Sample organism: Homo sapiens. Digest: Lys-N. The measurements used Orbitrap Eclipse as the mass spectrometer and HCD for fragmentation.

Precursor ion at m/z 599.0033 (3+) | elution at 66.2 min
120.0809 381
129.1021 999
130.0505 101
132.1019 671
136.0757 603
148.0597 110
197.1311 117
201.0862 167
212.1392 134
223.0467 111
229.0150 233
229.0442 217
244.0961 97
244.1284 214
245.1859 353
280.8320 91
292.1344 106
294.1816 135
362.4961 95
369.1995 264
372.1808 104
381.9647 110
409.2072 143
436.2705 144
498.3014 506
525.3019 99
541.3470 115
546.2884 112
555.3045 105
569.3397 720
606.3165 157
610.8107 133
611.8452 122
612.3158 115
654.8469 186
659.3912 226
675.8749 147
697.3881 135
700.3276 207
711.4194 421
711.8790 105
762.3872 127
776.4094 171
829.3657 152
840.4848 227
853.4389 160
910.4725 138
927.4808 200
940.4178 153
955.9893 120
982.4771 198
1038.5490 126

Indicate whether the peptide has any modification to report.
The answer is no.

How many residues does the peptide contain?
It has 17 residues.

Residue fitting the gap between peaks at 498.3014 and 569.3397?
The observed gap, 71.0383, agrees with the residue mass of alanine (A), 71.0371.

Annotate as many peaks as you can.
132.1019 → y1
245.1859 → y2
498.3014 → b5
569.3397 → b6
910.4725 → b9
1038.5490 → b10
555.3045 → b11 2+
611.8452 → b12 2+
675.8749 → b13 2+
697.3881 → y13-NH3 2+
546.2884 → b11-H2O 2+
541.3470 → a6

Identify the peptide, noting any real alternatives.
KAQGIAPEDKAIQAELL
Match confidence: 99%